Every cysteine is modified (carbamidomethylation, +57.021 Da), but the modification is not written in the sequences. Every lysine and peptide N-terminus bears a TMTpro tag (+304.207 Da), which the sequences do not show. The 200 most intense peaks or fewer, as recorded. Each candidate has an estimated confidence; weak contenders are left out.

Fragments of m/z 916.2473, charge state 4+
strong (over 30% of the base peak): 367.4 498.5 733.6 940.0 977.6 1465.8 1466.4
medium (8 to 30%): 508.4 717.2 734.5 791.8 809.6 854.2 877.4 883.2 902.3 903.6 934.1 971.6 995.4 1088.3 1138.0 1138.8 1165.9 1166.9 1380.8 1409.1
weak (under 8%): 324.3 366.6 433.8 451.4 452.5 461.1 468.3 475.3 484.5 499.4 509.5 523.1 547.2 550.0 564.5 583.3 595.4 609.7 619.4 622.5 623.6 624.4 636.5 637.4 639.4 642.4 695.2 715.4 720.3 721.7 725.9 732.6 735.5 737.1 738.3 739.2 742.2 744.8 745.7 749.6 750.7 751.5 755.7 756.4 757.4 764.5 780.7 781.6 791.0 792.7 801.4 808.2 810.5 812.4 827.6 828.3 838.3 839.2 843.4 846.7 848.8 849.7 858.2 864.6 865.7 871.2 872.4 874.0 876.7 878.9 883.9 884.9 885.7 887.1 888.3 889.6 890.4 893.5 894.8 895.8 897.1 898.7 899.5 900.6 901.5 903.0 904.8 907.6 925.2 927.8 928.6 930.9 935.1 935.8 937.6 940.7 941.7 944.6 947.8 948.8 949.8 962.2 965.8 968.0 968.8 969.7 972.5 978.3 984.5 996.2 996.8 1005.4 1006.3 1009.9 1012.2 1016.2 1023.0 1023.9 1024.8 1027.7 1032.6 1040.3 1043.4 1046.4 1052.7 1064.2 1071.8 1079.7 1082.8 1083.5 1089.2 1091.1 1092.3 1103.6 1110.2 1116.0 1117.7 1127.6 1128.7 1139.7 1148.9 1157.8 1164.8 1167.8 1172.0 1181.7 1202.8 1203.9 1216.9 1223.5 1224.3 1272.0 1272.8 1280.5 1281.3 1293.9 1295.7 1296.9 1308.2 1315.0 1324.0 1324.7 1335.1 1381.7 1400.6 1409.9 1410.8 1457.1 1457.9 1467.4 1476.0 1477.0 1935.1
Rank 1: EKEPPGWGQGQGEGEVGNNSLGLPQGK [99%]
Mass error: +7.7 ppm
Intensity explained: 35%
Bond coverage: 12 of 26
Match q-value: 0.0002
Species: Homo sapiens
Precursor neutral mass: 3660.960 Da
Order not shown by the fragments: E1-E3, P4-W7, G8-E13, G14-E15, N18-L21
Fragment matches:
451.4: y1
508.4: y2
636.5: y3
733.6: y4
367.4: y4^2
846.7: y5
903.6: y6
498.5: b3^2
717.2: b7^2
995.4: b13^2
1088.3: b15^2
1138.0: b16^2
1165.9: b17^2
1409.1: b22^2
977.6: b3-H2O
902.3: y15^2 or b11^2
637.4: y3 iso1
734.5: y4 iso1
904.8: y6 iso1

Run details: Species sampled: Homo sapiens. Sample conditions: strain: Ramos; material: cells. Protease: trypsin. How were the ions fragmented? By CID. The fragment scans are low resolution (about ±0.5 m/z).